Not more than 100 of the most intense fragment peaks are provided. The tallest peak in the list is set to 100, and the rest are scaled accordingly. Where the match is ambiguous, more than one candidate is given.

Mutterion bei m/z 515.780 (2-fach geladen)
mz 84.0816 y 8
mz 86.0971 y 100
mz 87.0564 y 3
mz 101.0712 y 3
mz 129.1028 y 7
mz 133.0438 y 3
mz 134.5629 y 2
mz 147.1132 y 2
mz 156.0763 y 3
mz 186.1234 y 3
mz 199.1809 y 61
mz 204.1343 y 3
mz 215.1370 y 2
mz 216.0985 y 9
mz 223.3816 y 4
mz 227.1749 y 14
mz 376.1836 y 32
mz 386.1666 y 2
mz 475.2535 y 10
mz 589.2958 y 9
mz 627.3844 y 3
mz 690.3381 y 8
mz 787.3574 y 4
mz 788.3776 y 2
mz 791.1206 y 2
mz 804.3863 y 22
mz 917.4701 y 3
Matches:
  LLNTNVD(+57.02)GK, probability 90%
Modified residues: carbamidomethylation on D7
Molecular formula: C43H75N13O16
Calculated monoisotopic mass: 1029.5455 Da
Explained intensity: 93%
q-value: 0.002
Species: Sordaria macrospora
Annotated peaks: 84.0816: imm. K-NH3, 86.0971: imm. L/I, 87.0564: imm. N, 129.1028: y1-H2O, 147.1132: y1, 186.1234: y2-H2O, 199.1809: a2, 204.1343: y2, 216.0985: internal-NT, 227.1749: b2, 376.1836: y3, 386.1666: internal-NVD(+57.02), 475.2535: y4, 589.2958: y5, 690.3381: y6, 787.3574: y7-NH3, 804.3863: y7, 917.4701: y8

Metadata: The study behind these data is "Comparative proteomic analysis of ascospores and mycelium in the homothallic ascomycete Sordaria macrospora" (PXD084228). Biological source: Sordaria macrospora. Experimental condition: genotype: wild type; medium: SWG medium. Digested with trypsin. How were the spectra acquired? On Q Exactive HF, using HCD.